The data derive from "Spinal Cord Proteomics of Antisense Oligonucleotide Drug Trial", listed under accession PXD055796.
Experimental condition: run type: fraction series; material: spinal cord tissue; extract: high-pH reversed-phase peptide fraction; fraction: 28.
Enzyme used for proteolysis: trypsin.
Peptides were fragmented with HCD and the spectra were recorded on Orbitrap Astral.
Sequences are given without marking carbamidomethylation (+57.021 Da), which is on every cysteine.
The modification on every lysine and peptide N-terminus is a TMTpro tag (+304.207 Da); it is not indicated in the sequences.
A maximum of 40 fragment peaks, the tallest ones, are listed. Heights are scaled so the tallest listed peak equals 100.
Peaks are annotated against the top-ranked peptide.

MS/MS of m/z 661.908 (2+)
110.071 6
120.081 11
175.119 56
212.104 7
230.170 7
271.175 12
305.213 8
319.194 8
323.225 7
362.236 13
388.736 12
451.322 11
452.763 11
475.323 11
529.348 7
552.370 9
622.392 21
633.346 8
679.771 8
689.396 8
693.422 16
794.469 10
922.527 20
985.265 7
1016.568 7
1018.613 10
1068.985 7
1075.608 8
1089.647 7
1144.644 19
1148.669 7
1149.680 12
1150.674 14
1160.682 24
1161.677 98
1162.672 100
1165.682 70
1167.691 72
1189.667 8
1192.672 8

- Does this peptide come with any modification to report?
  No, none to report.

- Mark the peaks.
  120.081: F immonium; 175.119: y1; 271.175: y2-17; 305.213: whole tag; 362.236: b1; 475.323: b2; 529.348: y4; 622.392: b3; 693.422: b4; 794.469: b5; 922.527: b6

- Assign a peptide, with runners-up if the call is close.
  GLFATQLIR (confidence 99%)

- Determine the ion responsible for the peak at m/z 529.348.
  The annotation at m/z 529.348 is y4, which stands for the last 4 residues (QLIR), charge 1+.

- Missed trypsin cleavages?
  No missed sites.

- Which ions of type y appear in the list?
  y1 and y4.